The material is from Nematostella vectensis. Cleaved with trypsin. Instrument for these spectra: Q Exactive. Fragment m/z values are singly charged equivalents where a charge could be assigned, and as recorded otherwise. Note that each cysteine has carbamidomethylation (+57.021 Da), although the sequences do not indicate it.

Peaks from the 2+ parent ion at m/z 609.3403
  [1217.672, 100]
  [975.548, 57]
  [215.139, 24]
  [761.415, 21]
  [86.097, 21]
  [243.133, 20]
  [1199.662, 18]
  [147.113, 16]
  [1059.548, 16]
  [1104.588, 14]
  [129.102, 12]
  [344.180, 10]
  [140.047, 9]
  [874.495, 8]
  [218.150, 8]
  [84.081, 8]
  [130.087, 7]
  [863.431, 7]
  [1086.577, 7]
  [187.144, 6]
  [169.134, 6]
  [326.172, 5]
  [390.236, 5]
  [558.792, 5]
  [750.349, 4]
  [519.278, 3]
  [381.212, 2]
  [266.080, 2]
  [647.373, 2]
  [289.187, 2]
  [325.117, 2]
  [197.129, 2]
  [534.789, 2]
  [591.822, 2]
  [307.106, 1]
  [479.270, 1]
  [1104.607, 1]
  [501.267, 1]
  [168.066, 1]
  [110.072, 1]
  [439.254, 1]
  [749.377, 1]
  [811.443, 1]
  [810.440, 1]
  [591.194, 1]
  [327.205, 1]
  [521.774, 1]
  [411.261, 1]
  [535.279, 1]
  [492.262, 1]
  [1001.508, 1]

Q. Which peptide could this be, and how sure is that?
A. LETINKETAAK
Probability: 99%
Alternative assignments: none found

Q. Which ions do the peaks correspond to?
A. 84.081 (imm K-NH3), 86.097 (imm L/I), 129.102 (y1-H2O), 130.087 (y1-NH3), 147.113 (y1), 215.139 (a2), 218.150 (y2), 243.133 (b2), 289.187 (y3), 326.172 (b3-H2O), 344.180 (b3), 381.212 (y7 2+), 390.236 (y4), 439.254 (b4-H2O), 479.270 (y9-H2O 2+), 501.267 (y5-H2O), 519.278 (y5), 647.373 (y6), 761.415 (y7), 810.440 (b7-H2O), 811.443 (b7-H2O 13C), 874.495 (y8), 975.548 (y9), 1086.577 (y10-H2O), 1104.588 (y10), 1217.672 (precursor)

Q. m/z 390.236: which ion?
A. m/z 390.236: y4, the last 4 residues (TAAK), charge 1+.

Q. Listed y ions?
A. y1, y2, y3, y4, y5, y6, y7, y8, y9 and y10.

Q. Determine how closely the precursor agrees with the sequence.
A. The calculated m/z equals 609.3404; accordingly, the error equals -0.2 ppm.

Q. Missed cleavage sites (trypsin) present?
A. No cut occurred after K6, so the count is 1.